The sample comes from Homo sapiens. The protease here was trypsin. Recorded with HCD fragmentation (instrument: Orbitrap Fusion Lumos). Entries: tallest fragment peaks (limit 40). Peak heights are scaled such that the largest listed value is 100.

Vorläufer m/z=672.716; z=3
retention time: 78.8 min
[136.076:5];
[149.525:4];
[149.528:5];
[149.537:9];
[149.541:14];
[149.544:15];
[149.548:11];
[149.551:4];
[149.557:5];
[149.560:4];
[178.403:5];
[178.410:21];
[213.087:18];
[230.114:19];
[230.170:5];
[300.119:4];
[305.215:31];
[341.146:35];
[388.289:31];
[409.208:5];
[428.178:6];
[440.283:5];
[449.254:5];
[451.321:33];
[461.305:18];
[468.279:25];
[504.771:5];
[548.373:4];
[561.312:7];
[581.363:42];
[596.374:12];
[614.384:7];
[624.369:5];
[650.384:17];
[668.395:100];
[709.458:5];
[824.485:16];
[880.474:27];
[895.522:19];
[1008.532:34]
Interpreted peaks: 451.321 y1+ | 614.384 y2+ | 824.485 y4+ | 895.522 y5+ | 468.279 b1+ | 581.363 b2+ | 668.395 b3+ | 880.474 b5+ | 1008.532 b6+ | 596.374 y2-H2O+ | 709.458 y3-H2O+ | 650.384 b3-H2O+ | 440.283 a1+ | 213.087 internal-PD | 300.119 internal-SPD | 341.146 internal-PDQ | 428.178 internal-SPDQ | 136.076 Imm-Y | 305.215 intact tag
Peptide: [+304.2071]-YISPDQLAD[-18.0106]LYK[+304.2071], about even, 45% / other, about even, 55%